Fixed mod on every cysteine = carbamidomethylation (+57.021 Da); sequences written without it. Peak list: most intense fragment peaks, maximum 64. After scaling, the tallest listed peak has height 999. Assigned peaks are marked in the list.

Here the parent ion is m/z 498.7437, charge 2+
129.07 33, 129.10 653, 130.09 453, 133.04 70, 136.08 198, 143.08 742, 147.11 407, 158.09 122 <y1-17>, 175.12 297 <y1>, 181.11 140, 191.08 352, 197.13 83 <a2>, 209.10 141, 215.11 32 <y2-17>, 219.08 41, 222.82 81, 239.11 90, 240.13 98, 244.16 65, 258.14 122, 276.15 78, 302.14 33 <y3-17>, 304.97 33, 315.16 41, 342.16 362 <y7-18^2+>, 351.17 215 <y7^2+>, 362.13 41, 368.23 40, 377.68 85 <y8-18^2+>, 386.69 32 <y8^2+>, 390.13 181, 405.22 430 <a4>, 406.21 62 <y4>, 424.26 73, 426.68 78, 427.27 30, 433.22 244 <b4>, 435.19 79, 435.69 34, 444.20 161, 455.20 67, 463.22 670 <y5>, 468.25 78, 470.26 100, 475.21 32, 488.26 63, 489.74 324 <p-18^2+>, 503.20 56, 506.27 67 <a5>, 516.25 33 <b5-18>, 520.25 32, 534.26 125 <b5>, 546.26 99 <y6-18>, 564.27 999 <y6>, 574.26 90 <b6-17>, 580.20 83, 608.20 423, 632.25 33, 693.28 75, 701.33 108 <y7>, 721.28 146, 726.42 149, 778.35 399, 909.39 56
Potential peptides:
1. [Gln->pyro-Glu]-QLAHTGSSGR (prob. 0.99)
Modified residues: cyclisation to pyroglutamate on the N-terminus
Calculated mass: 995.4785 Da
Backbone bonds with an ion: 6 of 9
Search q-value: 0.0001
Protein match: SH3 domain-binding protein 1 (Sh3bp1, P55194)
Protein positions: 11-20
Observed mass: 995.473 Da

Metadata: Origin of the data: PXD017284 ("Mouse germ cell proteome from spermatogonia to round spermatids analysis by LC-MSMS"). The sample under study is from Mus musculus. Experimental condition: material: male germ cells; fraction: fraction 2. Peptides were produced with trypsin as the protease. For these measurements the instrument was Q Exactive HF and fragmentation was done by HCD.